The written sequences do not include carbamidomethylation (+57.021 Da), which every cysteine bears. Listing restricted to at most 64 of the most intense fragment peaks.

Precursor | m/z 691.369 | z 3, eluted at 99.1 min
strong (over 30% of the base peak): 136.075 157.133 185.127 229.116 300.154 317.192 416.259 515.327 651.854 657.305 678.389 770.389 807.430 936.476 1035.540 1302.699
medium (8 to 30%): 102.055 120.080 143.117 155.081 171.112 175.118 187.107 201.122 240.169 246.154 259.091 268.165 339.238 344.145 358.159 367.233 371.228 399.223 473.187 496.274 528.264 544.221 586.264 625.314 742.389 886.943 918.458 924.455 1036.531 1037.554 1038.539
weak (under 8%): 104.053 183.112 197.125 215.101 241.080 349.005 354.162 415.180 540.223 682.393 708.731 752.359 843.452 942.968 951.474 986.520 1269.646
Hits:
* ALDVEEIPGIVEEYVVAAR (99%)
Modified residues: none
Elemental formula: C93H150N22O31
Bonds covered: 16 of 18
From protein: NADH:flavin oxidoreductase/NADH oxidase N-terminal domain-containing protein (Mp_5g09670, A0AAF6BGP0)
Annotated peaks:
- 102.055: Imm-E
- 136.075: Imm-Y
- 143.117: internal GI-CO
- 155.081: internal PG
- 157.133: a2
- 171.112: internal GI
- 175.118: y1
- 185.127: b2
- 187.107: internal DV-CO
- 201.122: internal LD-CO
- 215.101: internal DV
- 229.116: internal LD
- 241.080: internal EE-H2O
- 246.154: y2
- 259.091: internal EE
- 268.165: internal IPG
- 300.154: b3
- 317.192: y3
- 344.145: internal DVE
- 358.159: internal VEE
- 367.233: internal PGIV
- 371.228: a4
- 399.223: b4
- 416.259: y4
- 473.187: internal DVEE
- 496.274: internal PGIVE
- 515.327: y5
- 528.264: b5
- 625.314: internal PGIVEE
- 651.854: y12^2+
- 657.305: b6
- 678.389: y6
- 742.389: a7
- 770.389: b7
- 807.430: y7
- 918.458: y8-H2O
- 924.455: b9
- 936.476: y8
- 1035.540: y9
- 1037.554: b10
- 1302.699: y12

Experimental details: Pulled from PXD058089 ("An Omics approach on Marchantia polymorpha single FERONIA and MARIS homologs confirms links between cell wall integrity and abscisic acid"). The origin of the sample is Marchantia polymorpha. The sample: run type: fraction series; material: thallus with rhizoids; pooled conditions: Tak-1, Tak-2, Mpfer-1, Mpmri-1; extract: strong cation exchange fractionation; fraction: SCX fraction 5. Proteolysis was carried out with trypsin. Spectra were recorded on Q Exactive Plus using HCD fragmentation.